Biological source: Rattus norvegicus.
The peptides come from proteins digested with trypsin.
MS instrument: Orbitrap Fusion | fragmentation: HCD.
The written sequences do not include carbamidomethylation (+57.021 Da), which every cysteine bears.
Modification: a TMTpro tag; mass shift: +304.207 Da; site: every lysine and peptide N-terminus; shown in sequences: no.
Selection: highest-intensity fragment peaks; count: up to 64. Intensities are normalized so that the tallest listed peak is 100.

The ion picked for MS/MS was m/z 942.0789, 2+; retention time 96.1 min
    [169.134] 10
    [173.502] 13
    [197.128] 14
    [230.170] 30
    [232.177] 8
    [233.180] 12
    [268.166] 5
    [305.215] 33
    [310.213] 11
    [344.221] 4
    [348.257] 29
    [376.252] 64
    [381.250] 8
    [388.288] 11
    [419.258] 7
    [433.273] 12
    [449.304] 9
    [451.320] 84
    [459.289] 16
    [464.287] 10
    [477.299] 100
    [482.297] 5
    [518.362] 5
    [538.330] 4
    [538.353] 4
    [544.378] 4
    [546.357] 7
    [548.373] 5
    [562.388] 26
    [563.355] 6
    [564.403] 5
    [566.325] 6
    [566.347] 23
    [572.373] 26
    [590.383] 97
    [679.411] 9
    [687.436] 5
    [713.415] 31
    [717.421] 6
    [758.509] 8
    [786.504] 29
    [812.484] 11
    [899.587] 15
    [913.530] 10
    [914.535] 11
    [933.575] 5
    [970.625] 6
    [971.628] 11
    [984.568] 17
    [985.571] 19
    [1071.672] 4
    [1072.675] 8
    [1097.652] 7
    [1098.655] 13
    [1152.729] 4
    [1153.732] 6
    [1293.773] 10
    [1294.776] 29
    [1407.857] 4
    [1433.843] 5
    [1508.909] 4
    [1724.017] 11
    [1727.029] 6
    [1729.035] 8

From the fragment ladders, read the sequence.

The 2+ precursor at m/z 942.0789 corresponds to a neutral mass of 1882.143 Da.

We read the y series from the C-terminus, starting from water plus a proton (19.018):
y1 451.320: +432.302 = K(+304.21)
y2 566.347: +115.027 = D
y3 713.415: +147.068 = F
y4 812.484: +99.069 = V
y5 913.530: +101.046 = T
y6 984.568: +71.038 = A
y7 1097.652: +113.084 = L/I
y9 1293.773: +196.121 = a gap that could be P + V
How far from the last y ion to MH+? 589.38 = a stretch that the mass alone does not identify

b-ion series, N-terminus onward, starting at 1.007 (a proton):
b1 376.252: +375.245 = A with the terminal +304.21
b2 477.299: +101.047 = T
b3 590.383: +113.084 = L/I
b4 687.436: +97.053 = P
b5 786.504: +99.068 = V
b6 899.587: +113.083 = L/I
b7 970.625: +71.038 = A
b8 1071.672: +101.047 = T

The spectrum is assigned to ATLPVIATVFDK, calculated mass 1882.142 Da. Telling L from I takes more than these masses.

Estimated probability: 0.99
Explained peaks: [(451.320, "y1 +K"), (566.347, "y2 +D"), (713.415, "y3 +F"), (812.484, "y4 +V"), (913.530, "y5 +T"), (984.568, "y6 +A"), (1097.652, "y7 +I"), (1293.773, "y9 +PV"), (376.252, "b1 +A"), (477.299, "b2 +T"), (590.383, "b3 +L"), (687.436, "b4 +P"), (786.504, "b5 +V"), (899.587, "b6 +I"), (970.625, "b7 +A"), (1071.672, "b8 +T"), (459.289, "b2-H2O"), (572.373, "b3-H2O"), (1152.729, "b9-H2O"), (348.257, "a1"), (449.304, "a2"), (562.388, "a3"), (758.509, "a5"), (169.134, "PV-CO internal"), (197.128, "PV internal"), (310.213, "LPV internal"), (381.250, "PVIA internal"), (482.297, "PVIAT internal"), (305.215, "whole tag"), (914.535, "y5+i"), (985.571, "y6+i"), (1153.732, "b9-H2O+i")]